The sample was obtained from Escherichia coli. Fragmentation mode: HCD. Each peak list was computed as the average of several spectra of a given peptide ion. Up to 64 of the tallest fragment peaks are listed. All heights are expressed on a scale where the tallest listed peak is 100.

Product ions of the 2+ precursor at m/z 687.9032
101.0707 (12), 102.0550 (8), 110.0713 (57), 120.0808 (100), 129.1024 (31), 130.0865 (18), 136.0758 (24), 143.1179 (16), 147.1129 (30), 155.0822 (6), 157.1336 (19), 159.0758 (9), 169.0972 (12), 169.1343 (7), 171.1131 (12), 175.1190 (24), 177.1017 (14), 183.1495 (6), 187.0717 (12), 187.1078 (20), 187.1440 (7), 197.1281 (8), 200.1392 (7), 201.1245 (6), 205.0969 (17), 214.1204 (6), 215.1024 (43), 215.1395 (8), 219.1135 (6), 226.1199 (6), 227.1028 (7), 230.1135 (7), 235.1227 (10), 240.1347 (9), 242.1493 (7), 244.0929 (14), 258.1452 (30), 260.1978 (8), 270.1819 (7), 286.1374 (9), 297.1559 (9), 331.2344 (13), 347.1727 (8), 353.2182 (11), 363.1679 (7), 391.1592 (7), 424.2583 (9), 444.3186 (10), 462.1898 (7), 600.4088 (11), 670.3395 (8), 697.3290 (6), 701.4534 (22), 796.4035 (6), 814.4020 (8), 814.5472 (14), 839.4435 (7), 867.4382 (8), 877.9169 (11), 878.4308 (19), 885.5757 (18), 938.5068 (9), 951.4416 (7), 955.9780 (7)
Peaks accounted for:
y1 147.1129
y2 260.1978
y3 331.2344
y4 444.3186
y5 600.4088
y6 701.4534
y7 814.5472
y8 885.5757
b2 215.1024
b3 286.1374
y1-H2O 129.1024
y1-NH3 130.0865
a2 187.1078
a3 258.1452
internal-DAG 244.0929
internal-AGFA 347.1727
internal-DAGF 391.1592
imm(F) 120.0808
Candidates: {"VDAGFAITK[+27.9949]IALK": "99%"}
Mods: formylation on K9
Formula: C64H107N15O18
Calculated mass: 1373.7919 Da
Share of listed intensity explained: 45%
Bond coverage: 10 of 12
Source protein: Peroxiredoxin OsmC (osmC, P0C0L2)
Organism: Escherichia coli
Order not shown by the fragments: V1-D2, G4-F5